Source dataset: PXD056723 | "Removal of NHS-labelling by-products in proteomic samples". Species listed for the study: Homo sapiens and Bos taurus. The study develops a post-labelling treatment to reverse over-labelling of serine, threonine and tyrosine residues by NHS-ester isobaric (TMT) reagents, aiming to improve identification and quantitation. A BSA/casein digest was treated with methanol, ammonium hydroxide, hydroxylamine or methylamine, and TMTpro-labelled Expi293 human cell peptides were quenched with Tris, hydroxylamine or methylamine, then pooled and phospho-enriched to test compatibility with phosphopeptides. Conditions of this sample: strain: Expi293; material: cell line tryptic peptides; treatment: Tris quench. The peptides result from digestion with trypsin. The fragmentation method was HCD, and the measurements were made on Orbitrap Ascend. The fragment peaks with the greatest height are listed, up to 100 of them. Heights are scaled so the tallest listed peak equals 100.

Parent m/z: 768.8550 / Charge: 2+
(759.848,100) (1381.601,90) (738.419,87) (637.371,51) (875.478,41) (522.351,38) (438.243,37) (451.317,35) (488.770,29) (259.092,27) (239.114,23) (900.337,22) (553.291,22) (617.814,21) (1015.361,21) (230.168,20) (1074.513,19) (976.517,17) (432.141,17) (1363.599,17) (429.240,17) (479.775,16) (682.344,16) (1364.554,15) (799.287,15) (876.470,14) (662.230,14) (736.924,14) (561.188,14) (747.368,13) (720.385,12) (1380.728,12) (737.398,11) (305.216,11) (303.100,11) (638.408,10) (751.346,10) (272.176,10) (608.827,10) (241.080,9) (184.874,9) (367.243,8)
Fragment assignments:
ion	m/z
y1 +K[TMTpro]	451.317
y2 +A	522.351
y4 +TD	738.419
y5 +H	875.478
y5^2+	438.243
y6^2+ +T	488.770
y7^2+ +E	553.291
y8^2+ +E	617.814
b2 +[Acetyl]-ME	303.100
b3 +E	432.141
b4 +E	561.188
b5 +T	662.230
b6 +H	799.287
b7 +T	900.337
b8 +D	1015.361
y5-18^2+	429.240
prec-18^2+	759.848
internal-TH	239.114
internal-EE-18	241.080
internal-EE	259.092
ID: [Acetyl]-MEEETHTDAK[TMTpro] (almost certain, 99%)
PTMs: acetylation on the N-terminus and a TMTpro tag on K10 | Precursor error: -9.4 ppm | Matched intensity: 60% | Organism: Homo sapiens